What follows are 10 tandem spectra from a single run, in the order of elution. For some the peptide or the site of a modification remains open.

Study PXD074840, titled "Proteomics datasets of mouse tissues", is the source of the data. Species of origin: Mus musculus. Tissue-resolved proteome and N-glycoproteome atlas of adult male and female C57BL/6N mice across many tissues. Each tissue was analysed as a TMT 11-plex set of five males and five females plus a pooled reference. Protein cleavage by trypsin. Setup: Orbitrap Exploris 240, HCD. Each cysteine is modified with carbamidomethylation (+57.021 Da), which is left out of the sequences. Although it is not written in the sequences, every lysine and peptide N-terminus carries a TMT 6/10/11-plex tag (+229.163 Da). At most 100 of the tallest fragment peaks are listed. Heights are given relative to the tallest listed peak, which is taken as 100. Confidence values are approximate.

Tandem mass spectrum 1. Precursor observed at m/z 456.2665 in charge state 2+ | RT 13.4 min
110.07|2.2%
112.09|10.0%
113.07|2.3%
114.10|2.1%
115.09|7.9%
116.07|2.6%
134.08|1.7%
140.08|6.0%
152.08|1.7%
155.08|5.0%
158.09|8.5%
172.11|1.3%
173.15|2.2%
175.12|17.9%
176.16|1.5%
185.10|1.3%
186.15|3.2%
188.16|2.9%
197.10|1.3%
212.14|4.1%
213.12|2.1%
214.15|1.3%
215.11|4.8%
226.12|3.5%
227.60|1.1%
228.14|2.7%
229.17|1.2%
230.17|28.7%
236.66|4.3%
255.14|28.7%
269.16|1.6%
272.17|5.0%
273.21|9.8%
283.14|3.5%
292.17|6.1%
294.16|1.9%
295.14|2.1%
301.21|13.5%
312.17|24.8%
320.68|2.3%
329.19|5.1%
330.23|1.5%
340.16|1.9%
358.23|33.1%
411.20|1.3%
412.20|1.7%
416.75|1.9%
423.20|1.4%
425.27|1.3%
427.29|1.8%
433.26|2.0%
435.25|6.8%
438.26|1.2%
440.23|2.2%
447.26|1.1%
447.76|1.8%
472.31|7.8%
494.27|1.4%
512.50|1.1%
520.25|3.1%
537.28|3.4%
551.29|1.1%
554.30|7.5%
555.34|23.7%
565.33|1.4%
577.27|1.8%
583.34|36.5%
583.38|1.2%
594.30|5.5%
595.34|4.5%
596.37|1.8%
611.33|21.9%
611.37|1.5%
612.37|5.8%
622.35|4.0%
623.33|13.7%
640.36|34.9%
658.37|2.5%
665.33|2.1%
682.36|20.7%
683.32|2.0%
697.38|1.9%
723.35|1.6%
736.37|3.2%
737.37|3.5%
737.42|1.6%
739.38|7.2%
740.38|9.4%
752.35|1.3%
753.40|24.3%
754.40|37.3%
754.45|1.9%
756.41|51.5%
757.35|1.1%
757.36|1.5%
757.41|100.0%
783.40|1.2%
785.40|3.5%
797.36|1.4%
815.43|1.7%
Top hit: no reliable match

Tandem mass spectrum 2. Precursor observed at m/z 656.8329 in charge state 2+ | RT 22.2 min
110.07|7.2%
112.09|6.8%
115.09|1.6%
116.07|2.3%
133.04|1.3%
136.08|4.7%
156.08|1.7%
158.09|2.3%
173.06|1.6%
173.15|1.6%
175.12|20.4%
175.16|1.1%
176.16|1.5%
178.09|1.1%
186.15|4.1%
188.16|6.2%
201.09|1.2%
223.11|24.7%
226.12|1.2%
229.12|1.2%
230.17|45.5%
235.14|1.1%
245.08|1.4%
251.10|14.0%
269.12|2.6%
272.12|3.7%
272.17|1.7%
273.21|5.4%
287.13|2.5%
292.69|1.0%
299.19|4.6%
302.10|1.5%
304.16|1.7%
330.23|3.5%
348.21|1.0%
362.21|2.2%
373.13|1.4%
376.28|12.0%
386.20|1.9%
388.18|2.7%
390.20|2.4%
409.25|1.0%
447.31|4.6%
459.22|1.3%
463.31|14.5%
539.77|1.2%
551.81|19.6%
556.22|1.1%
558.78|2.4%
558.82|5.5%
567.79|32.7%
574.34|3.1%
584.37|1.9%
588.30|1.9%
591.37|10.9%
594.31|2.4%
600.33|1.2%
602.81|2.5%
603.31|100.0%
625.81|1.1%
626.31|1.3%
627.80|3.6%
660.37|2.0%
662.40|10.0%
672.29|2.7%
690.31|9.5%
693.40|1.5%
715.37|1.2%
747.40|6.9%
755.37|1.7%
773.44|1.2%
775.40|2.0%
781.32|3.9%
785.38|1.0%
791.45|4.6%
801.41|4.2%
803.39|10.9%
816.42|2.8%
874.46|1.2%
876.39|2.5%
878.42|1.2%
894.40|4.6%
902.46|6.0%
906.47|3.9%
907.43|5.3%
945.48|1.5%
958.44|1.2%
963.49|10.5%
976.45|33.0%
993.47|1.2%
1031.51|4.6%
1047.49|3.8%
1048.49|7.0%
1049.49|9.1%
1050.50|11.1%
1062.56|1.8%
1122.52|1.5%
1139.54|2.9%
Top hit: no peptide assigned

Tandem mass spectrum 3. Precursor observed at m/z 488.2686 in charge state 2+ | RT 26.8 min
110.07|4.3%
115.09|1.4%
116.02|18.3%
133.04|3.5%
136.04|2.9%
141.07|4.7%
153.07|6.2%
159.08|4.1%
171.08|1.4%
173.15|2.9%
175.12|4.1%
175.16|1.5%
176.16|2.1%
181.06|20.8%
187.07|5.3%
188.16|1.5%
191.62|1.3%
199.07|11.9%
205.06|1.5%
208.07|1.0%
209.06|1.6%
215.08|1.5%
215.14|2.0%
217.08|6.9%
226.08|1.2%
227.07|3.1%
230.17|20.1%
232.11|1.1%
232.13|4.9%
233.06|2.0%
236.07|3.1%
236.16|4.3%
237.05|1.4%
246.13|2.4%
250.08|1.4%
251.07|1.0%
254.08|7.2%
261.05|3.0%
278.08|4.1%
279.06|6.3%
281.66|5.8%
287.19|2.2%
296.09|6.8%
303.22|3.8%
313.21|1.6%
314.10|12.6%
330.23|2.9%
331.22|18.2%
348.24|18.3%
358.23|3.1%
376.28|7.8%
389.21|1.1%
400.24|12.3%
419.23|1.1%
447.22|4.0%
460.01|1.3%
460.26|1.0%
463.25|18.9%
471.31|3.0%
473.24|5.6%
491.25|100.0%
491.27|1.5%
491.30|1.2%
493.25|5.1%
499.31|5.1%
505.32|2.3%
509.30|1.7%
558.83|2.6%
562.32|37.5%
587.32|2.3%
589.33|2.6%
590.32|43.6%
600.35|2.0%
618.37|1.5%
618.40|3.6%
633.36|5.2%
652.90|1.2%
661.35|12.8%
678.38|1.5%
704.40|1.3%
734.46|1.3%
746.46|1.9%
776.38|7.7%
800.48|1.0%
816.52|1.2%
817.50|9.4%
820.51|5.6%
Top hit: unidentified

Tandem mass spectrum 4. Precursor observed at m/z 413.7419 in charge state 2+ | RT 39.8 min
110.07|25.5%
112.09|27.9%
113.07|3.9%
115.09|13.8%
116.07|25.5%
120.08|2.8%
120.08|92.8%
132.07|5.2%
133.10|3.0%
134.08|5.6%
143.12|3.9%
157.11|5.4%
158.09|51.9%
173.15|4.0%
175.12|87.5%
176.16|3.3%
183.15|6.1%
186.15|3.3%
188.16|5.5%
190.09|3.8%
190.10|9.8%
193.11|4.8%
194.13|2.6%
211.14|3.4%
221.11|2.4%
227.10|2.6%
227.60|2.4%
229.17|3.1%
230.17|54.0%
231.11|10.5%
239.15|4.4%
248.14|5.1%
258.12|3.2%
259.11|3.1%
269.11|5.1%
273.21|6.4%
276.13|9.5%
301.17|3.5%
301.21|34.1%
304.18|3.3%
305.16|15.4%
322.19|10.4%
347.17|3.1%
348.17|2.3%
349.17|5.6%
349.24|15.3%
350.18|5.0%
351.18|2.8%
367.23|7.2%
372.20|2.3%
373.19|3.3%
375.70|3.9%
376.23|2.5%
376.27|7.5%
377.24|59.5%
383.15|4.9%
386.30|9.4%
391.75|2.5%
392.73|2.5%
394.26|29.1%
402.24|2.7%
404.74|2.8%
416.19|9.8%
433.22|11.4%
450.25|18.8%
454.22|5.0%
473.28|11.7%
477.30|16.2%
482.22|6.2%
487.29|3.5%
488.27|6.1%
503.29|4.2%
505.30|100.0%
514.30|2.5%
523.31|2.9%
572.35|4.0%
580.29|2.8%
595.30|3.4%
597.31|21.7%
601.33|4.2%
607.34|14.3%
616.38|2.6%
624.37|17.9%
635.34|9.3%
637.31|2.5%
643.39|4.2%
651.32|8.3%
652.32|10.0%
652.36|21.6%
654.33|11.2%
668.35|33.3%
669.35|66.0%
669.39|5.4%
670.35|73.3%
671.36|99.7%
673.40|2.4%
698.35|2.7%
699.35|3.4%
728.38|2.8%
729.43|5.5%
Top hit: no peptide assigned

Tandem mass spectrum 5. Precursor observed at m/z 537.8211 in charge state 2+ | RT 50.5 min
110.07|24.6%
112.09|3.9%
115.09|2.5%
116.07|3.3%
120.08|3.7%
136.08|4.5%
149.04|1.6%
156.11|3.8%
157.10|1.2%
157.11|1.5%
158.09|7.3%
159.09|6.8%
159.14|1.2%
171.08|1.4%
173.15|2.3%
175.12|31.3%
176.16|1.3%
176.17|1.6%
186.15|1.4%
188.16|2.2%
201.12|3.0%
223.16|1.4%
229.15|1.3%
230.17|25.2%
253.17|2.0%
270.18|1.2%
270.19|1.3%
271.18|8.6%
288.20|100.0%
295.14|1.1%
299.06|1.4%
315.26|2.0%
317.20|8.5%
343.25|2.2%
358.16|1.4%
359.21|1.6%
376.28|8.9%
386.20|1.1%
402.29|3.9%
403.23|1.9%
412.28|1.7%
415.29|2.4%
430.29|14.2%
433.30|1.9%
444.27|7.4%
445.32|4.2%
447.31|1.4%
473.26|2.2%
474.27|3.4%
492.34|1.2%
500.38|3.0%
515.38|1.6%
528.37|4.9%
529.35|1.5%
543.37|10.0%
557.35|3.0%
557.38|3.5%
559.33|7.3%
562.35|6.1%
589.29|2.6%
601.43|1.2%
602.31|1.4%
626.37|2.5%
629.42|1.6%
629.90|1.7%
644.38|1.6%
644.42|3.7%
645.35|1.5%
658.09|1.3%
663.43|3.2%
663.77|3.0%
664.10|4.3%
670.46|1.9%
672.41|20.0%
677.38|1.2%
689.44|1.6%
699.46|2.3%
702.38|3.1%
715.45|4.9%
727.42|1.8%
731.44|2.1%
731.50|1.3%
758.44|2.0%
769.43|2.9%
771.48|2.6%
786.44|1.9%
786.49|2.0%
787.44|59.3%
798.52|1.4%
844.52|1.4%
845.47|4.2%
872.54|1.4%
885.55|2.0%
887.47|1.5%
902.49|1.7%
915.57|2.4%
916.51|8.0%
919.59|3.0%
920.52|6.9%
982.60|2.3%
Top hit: SILEDLR
Confidence in the match: 70%
Runners-up: anything else (confidence 30%)
Annotated peaks: 112.09 -> immonium R-NH3 | 157.11 -> y1-H2O | 158.09 -> y1-NH3 | 175.12 -> y1 | 230.17 -> cleaved tag | 270.19 -> y2-H2O | 271.18 -> y2-NH3 | 288.20 -> y2 | 317.20 -> b1 | 358.16 -> internal LED | 386.20 -> y3-NH3 | 402.29 -> a2 | 403.23 -> y3 | 412.28 -> b2-H2O | 430.29 -> b2 | 515.38 -> a3 | 543.37 -> b3 | 644.42 -> a4 | 645.35 -> y5 | 672.41 -> b4 | 758.44 -> y6 | 769.43 -> b5-H2O | 787.44 -> b5

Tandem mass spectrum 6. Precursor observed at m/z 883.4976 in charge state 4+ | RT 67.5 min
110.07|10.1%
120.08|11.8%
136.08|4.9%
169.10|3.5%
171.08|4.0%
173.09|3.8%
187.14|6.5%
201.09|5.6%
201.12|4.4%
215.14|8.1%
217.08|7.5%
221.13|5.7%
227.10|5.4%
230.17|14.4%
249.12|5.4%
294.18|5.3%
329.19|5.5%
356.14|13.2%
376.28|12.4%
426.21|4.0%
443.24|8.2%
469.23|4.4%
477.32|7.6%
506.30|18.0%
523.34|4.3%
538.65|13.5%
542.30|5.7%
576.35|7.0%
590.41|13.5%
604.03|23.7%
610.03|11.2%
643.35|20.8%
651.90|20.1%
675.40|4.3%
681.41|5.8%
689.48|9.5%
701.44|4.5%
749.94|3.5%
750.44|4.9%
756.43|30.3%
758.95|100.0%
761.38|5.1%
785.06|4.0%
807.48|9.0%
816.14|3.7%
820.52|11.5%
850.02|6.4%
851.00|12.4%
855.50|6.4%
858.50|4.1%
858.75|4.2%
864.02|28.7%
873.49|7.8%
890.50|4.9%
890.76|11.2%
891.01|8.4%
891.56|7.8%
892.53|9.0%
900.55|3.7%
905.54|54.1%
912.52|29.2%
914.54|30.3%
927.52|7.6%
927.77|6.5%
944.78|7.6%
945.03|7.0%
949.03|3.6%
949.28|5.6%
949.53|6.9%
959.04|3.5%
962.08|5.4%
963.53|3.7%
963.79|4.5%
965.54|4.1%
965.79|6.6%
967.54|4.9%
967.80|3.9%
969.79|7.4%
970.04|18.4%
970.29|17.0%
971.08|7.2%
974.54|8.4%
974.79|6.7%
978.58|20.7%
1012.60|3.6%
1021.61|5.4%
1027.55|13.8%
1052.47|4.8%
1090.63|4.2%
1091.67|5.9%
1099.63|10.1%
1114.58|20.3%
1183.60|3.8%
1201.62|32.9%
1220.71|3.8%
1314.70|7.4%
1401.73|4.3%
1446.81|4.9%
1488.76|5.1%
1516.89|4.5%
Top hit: not identified

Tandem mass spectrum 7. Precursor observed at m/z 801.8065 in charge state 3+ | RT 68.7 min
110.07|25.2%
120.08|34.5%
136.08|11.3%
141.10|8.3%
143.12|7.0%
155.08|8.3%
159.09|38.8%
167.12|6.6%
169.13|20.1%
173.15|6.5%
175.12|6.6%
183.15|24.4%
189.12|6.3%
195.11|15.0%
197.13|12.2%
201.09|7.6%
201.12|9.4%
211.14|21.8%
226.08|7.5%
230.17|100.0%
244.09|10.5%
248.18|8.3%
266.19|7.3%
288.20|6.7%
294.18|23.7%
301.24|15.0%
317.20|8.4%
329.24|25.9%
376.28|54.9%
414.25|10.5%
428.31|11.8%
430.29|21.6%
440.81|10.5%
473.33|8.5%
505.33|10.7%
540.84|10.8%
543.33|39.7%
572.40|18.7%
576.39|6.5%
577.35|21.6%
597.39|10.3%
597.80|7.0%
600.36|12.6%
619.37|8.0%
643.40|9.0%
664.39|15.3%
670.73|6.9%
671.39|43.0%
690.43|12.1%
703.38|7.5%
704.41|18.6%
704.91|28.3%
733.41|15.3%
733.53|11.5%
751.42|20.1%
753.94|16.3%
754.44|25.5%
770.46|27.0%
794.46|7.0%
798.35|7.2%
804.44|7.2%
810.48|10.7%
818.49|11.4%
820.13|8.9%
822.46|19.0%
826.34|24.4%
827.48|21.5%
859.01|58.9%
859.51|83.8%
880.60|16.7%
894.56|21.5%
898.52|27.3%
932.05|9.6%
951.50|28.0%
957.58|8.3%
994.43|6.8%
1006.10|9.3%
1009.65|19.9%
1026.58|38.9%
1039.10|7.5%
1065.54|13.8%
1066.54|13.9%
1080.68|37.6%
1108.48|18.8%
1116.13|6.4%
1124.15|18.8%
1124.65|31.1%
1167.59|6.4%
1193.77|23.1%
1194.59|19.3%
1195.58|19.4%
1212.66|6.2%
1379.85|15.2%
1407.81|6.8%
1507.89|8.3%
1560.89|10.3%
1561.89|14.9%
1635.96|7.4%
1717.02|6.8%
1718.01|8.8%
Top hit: none found
Seems to contain ions of: SLFSSAENEPPVPLVGNWRPPQPVK/4 at m/z 801.70, with 376.28 -> y1 | 430.29 -> b2 | 572.40 -> y3 | 577.35 -> b3 | 664.39 -> b4 | 751.42 -> b5 | 822.46 -> b6 | 894.56 -> y6 | 951.50 -> b7 | 1065.54 -> b8 | 1194.59 -> b9 | 1407.81 -> y10 | 1717.02 -> y13

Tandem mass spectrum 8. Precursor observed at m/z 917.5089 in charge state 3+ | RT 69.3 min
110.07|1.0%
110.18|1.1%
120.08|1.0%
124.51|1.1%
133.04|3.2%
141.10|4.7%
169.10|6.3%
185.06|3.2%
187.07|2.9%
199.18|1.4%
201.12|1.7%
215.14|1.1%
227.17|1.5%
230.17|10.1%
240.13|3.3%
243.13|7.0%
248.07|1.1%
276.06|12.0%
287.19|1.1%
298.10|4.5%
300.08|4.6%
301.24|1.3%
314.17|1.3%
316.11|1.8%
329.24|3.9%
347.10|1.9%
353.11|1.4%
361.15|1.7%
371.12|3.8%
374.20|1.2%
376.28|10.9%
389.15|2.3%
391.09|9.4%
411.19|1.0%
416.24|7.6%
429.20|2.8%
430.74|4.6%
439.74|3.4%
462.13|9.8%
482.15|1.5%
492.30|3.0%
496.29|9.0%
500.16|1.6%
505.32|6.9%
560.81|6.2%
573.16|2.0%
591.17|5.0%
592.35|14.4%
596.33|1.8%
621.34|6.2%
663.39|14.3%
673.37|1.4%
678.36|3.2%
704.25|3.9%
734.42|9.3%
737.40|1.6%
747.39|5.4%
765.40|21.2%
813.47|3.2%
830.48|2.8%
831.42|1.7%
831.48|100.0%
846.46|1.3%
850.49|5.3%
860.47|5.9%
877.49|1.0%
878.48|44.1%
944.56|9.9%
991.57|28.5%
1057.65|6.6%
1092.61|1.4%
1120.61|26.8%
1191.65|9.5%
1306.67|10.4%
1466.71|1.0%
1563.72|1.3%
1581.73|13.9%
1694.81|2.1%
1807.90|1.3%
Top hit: none found

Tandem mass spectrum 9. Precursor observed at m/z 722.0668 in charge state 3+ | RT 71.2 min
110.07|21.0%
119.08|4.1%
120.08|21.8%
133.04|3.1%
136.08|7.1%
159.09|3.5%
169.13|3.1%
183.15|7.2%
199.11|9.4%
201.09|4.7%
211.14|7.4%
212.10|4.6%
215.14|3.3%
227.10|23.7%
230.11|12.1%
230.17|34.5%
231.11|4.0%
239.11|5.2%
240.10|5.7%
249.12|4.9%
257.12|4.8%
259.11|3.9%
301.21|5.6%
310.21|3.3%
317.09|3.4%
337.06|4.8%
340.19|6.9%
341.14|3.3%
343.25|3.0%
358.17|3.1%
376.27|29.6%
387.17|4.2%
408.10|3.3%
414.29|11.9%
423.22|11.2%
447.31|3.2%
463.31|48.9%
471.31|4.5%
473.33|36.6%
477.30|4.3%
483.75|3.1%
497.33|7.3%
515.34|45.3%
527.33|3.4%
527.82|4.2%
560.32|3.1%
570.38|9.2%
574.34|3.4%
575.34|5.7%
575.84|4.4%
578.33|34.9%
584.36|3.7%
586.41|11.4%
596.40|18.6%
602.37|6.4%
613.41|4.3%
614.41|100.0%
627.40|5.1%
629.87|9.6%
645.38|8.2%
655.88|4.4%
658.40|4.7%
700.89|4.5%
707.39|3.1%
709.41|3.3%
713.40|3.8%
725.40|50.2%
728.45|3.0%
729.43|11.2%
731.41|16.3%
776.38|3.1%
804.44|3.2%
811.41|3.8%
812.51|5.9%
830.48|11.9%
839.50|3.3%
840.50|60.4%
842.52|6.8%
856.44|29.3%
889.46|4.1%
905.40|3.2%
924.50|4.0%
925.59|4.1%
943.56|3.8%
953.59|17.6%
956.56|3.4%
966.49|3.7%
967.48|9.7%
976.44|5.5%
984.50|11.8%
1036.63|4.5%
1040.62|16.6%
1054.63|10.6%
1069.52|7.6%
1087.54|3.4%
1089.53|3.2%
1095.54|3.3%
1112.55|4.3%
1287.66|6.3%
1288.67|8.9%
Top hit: none found

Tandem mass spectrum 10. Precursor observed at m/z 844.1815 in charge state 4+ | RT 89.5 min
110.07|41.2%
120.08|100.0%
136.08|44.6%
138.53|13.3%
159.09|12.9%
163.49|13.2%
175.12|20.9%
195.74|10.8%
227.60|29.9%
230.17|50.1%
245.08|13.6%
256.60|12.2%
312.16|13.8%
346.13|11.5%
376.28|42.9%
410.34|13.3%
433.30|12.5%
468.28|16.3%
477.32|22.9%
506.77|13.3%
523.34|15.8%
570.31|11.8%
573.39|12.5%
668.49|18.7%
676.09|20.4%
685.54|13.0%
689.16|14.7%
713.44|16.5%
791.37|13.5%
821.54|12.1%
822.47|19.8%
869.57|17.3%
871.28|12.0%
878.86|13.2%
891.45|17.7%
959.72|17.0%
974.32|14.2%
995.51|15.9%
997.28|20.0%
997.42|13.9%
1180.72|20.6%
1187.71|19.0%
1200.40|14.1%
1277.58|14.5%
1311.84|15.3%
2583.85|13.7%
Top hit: unknown